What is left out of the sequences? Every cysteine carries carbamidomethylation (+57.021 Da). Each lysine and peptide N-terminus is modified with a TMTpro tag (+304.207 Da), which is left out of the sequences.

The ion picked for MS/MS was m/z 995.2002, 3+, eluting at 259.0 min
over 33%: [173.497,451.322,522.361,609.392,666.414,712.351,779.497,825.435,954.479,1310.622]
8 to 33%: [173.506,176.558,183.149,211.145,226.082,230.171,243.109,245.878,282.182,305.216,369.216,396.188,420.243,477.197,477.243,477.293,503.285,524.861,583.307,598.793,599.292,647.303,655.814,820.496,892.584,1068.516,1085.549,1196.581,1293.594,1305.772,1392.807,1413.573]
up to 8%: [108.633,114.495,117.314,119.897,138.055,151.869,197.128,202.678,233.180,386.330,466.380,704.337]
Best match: DYEIENQNPLASPTNTLLGSAK
Chance of being right: 99%
Other candidates: n/a
Mods: only the fixed ones; Monoisotopic mass: 2982.5795 Da; Intensity explained: 65%; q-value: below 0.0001; Organism: Mus musculus; Observed mass: 2982.579 Da; Stretches of unproven order: P9-A11, P13-T16
Identified fragments:
m/z 451.322: y1
m/z 522.361: y2
m/z 609.392: y3
m/z 666.414: y4
m/z 779.497: y5
m/z 892.584: y6
m/z 1305.772: y10
m/z 1392.807: y11
m/z 420.243: b1
m/z 583.307: b2
m/z 712.351: b3
m/z 825.435: b4
m/z 954.479: b5
m/z 1068.516: b6
m/z 1196.581: b7
m/z 1310.622: b8
m/z 1293.594: b8-NH3
m/z 183.149: int(PL-CO)
m/z 211.145: int(PL)
m/z 243.109: int(NQ)
m/z 282.182: int(PLA)
m/z 369.216: int(PLAS)
m/z 305.216: whole tag

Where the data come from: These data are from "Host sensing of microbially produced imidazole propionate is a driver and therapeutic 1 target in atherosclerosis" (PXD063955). Biological source: Mus musculus. Peptides were generated by digestion with trypsin. Setup: Orbitrap Fusion, HCD.